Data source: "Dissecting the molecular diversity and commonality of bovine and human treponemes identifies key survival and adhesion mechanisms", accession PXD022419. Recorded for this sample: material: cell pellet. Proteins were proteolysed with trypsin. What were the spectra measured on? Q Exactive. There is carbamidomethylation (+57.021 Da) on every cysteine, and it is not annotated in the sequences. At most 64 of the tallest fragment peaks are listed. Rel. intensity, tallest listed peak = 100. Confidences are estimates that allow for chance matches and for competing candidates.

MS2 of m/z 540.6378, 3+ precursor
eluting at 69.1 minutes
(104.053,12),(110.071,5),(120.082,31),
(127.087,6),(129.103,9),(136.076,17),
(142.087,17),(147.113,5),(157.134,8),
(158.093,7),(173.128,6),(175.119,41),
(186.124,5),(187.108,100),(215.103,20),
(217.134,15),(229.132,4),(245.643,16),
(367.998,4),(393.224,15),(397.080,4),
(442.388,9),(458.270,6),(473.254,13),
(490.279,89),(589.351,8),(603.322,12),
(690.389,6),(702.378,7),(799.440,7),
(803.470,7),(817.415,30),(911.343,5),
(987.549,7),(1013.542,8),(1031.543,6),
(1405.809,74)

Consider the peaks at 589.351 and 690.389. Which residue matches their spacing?
The residue mass of threonine (T) is 101.048, which matches the gap of 101.038.

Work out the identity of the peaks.
120.082 -> imm. F; 158.093 -> y1-NH3; 175.119 -> y1; 187.108 -> a2; 215.103 -> b2; 229.132 -> y2-NH3; 245.643 -> y4++; 393.224 -> y3; 473.254 -> y4-NH3; 490.279 -> y4; 589.351 -> y5; 690.389 -> y6; 803.470 -> y7; 817.415 -> b7; 1013.542 -> b9-H2O; 1031.543 -> b9; 1405.809 -> y12

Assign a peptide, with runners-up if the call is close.
DVALRFDLTVPFAR, almost certain

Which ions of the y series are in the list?
y1, y3, y4, y5, y6, y7 and y12.

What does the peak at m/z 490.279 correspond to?
The peak at m/z 490.279 comes from y4, that is, the last 4 residues (PFAR), charge 1+.

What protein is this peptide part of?
Histidine--tRNA ligase (hisS, A0AAE6M688, Treponema phagedenis), residues 76 to 89 (not unique: other genes encoding it, 1).

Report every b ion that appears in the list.
b2, b7 and b9.